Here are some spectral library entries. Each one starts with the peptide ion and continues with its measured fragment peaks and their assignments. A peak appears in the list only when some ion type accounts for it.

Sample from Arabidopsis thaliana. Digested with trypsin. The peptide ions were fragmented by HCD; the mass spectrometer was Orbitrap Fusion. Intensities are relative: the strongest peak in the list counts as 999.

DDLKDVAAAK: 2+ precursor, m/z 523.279
84.0805	356	imm(K-NH3)
86.0961	414	imm(L/I)
129.1019	999	y1-H2O+
130.0859	267	y1-NH3+
143.0821	19	AA internal
147.1125	429	y1+
200.1391	52	y2-H2O+
201.1235	49	y2-NH3+
203.0662	92	a2+
218.1499	300	y2+
231.0612	204	b2+
242.1869	81	LK internal
244.1280	39	KD internal
286.1395	77	DVA internal
289.1869	143	y3+
316.1515	36	a3+
343.1981	54	y4-NH3+
344.1463	36	b3+
351.7109	164	y7++
357.1761	73	DVAA internal
360.2239	178	y4+
408.2537	668	y8++
414.2364	49	KDVA internal
459.2931	189	y5+
465.7663	247	y9++
514.2748	113	p-H2O++
514.7673	173	p-NH3++
556.3095	106	y6-H2O+
574.3197	729	y6+
587.2661	156	b5+
686.3362	105	b6+
702.4148	541	y7+
757.3716	183	b7+
810.3942	43	b8-H2O+
815.4993	76	y8+
828.4082	117	b8+
899.4437	39	b9+
Chance of being right: 99%

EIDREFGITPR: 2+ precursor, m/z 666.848
120.0806	360	imm(F)
175.1187	154	y1+
215.1389	259	a2+
243.1332	83	b2+
255.1447	374	y2-NH3+
272.1716	144	y2+
356.1920	108	y3-NH3+
373.2196	146	y3+
488.2716	725	y8++
543.3251	176	y5+
602.3256	322	y10++
657.8434	999	p-H2O++
658.3372	166	p-NH3++
690.3876	489	y6+
819.4315	178	y7+
847.3931	115	b7+
932.4820	139	a8+
960.4739	172	b8+
1061.5205	226	b9+
1073.5348	225	y9-NH3+
Chance of being right: 99%